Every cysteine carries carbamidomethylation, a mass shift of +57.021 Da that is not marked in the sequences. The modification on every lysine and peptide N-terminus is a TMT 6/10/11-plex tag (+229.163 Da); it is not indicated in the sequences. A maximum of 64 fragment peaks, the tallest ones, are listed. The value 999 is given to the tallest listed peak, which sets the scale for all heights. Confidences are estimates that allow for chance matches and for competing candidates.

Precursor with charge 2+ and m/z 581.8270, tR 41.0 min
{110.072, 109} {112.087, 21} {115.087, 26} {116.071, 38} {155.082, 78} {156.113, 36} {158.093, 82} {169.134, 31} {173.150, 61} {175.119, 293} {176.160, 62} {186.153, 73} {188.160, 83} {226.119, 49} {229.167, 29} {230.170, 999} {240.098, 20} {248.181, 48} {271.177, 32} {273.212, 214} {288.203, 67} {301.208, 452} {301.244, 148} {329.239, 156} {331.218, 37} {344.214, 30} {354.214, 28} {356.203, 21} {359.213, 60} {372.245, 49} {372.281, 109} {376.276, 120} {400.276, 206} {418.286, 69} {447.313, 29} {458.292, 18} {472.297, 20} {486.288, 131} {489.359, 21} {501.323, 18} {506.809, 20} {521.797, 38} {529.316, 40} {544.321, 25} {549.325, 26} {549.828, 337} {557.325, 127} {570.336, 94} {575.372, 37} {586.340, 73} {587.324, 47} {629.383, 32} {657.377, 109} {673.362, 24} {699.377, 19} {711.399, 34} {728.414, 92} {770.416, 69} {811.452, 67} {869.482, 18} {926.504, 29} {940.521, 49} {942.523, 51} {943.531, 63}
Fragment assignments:
y1 175.119
y2 288.203
b1 329.239
b2 400.276
b3 529.316
b4 586.340
b5 657.377
b6 728.414
y1-NH3 158.093
y2-NH3 271.177
y6-CH4SO 570.336
y7-CH4SO 699.377
y8-CH4SO 770.416
b7-CH4SO 811.452
a1 301.244
a2 372.281
a3 501.323
a5 629.383
p-CH4SO²⁺ 549.828
immonium R-NH3 112.087
cleaved tag 230.170
Suggested sequence: VAEGAAM(ox)IR - 99%
Modifications: oxidation on M7; Formula: C46[13C]4H88N13[15N]O15S; Intensity explained: 54%; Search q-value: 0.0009; From protein: pyridoxal 5'-phosphate synthase (glutamine hydrolyzing) (EMIHUDRAFT_426056, R1BXE3); Position in protein: 140-148

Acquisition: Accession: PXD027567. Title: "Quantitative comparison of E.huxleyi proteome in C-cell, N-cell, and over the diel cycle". The sample was taken from Emiliania huxleyi. The digest was prepared with trypsin. The instrument in this experiment was Q Exactive HF; ions were fragmented by HCD.